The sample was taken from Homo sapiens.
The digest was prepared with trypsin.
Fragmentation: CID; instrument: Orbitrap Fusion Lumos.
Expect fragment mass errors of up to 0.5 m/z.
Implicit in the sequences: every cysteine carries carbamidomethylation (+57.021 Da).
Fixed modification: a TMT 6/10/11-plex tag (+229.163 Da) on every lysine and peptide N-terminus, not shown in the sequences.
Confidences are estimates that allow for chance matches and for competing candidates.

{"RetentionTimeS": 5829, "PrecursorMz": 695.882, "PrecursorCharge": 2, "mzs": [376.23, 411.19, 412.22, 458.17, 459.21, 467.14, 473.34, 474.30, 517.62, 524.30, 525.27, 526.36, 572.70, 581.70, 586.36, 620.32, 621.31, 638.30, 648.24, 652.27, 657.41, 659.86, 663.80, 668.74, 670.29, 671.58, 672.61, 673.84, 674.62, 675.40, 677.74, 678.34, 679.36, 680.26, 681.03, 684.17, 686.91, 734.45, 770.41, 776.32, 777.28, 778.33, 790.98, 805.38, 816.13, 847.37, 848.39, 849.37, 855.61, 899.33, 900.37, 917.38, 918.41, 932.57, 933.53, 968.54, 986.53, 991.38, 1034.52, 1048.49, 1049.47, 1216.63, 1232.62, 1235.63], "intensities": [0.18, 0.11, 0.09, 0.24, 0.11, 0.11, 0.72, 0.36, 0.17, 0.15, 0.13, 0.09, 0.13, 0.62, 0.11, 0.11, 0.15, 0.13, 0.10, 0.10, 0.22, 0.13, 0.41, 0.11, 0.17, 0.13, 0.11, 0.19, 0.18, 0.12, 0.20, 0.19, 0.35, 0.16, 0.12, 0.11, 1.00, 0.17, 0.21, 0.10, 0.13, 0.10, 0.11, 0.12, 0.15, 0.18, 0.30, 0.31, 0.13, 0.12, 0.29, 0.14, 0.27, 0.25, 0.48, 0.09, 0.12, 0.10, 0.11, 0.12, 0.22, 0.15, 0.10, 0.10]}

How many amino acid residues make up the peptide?
Number of residues: 10.

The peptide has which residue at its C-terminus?
Arginine, i.e. R.

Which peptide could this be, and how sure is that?
GLWAISETER
Certainty: very high, 98%

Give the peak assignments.
586.36 (b3); 621.31 (y5); 657.41 (b4); 686.91 (parent-H2O 2+); 734.45 (y6); 770.41 (b5); 805.38 (y7); 968.54 (b7-H2O); 986.53 (b7); 991.38 (y8); 1216.63 (b9)

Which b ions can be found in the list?
b3, b4, b5, b7 and b9.

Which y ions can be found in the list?
y5, y6, y7 and y8.

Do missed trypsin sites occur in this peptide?
No missed cleavages.